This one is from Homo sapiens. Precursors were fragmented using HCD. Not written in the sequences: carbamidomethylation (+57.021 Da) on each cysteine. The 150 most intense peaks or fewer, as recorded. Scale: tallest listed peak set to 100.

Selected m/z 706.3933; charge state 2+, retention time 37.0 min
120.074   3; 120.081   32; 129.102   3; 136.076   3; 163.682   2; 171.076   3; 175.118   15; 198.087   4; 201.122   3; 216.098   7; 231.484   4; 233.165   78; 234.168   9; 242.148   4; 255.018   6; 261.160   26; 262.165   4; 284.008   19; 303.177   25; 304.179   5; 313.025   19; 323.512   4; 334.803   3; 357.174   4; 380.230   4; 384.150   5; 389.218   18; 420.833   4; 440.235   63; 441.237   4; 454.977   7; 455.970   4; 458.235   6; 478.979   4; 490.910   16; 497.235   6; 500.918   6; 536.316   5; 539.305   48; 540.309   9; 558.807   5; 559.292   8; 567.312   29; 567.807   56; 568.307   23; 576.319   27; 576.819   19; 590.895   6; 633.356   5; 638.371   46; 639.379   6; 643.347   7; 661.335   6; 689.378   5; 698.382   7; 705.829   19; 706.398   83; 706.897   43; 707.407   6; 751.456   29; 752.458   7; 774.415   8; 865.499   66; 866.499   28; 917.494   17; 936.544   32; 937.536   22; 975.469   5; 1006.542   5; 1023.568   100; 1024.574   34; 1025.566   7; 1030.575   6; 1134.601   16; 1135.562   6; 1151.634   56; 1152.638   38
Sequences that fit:
1. FIQSANLVVHQR (confidence 0.99)
Mods: none | Elemental formula: C63H102N20O17 | Calculated monoisotopic mass: 1410.7732 Da | Precursor error: -0.8 ppm | Bond coverage: 10 of 11 | From protein: Zinc finger protein 35 (ZNF35, P13682) | Species: Homo sapiens
Annotation: y1 = 175.118; y2 = 303.177; y3 = 440.235; y4 = 539.305; y5 = 638.371; y6 = 751.456; y7 = 865.499; y8 = 936.544; y9 = 1023.568; y10 = 1151.634; y10 2+ = 576.319; b2 = 261.160; b3 = 389.218; b6 = 661.335; b7 = 774.415; y9-NH3 = 1006.542; y10-NH3 = 1134.601; y10-H2O 2+ = 567.312; y10-NH3 2+ = 567.807; b4-H2O = 458.235; a2 = 233.165; precursor 2+ = 706.398; internal QS-H2O = 198.087; internal QS = 216.098; internal IQ = 242.148; imm(F) = 120.081; a2 M+1 = 234.168; b2 M+1 = 262.165; y2 M+1 = 304.179; y3 M+1 = 441.237; y4 M+1 = 540.309; y10-NH3 2+ M+1 = 568.307; y10 2+ M+1 = 576.819; y5 M+1 = 639.379; precursor 2+ M+1 = 706.897; y6 M+1 = 752.458; y7 M+1 = 866.499; y9 M+1 = 1024.574; y10 M+1 = 1152.638